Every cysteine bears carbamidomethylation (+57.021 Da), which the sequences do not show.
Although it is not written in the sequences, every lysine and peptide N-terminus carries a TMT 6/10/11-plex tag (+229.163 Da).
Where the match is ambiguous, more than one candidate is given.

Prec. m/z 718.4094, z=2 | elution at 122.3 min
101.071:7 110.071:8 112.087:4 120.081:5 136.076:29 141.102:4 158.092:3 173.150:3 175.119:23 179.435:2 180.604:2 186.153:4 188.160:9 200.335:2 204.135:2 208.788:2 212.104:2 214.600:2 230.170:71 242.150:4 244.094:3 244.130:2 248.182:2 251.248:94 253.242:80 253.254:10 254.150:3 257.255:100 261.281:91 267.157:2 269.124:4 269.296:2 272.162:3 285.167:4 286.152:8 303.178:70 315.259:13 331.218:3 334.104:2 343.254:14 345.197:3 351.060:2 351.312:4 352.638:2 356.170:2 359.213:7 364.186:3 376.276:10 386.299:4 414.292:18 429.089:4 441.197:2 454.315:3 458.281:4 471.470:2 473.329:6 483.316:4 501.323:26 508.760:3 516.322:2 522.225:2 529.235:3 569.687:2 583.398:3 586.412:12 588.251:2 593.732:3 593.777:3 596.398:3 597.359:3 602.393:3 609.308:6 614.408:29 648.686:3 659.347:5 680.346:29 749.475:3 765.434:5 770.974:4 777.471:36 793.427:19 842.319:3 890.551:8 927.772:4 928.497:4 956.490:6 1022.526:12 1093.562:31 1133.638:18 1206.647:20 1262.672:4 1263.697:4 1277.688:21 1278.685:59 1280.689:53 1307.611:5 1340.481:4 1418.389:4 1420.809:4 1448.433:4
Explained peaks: 101.071 = Q immonium, 112.087 = R-NH3 immonium, 136.076 = Y immonium, 158.092 = y1-NH3, 175.119 = y1, 230.170 = cleaved tag, 254.150 = internal ASI-H2O, 272.162 = internal ASI, 285.167 = y2-H2O, 286.152 = y2-NH3, 303.178 = y2, 315.259 = a1, 343.254 = b1, 364.186 = internal SIY, 386.299 = a2, 414.292 = b2, 473.329 = a3, 483.316 = b3-H2O, 501.323 = b3, 529.235 = y4-NH3, 586.412 = a4, 596.398 = b4-H2O, 614.408 = b4, 659.347 = y5, 749.475 = a5, 777.471 = b5, 890.551 = b6, 1022.526 = y8, 1093.562 = y9, 1133.638 = b8
Candidates, best first:
  LASIYLQDQR (prob. 99%)
Mods: only the fixed ones | Error: +0.6 ppm | Protein: Cilia- and flagella-associated protein 70 (MGAL_10B035519, A0A8B6DL90) | Species: Mytilus galloprovincialis | Observed mass: 1434.804 Da

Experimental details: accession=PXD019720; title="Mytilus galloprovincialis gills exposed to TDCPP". Source organism: Mytilus galloprovincialis. Sample details: run type: fraction series; material: gills; mixed conditions: control, solvent control (acetone) and TDCPP 10 µg/L at 7 and 28 days; extract: high pH reversed-phase peptide fraction; fraction: fraction 5. Enzymatic digestion was performed using trypsin. The instrument in this experiment was LTQ Orbitrap Elite.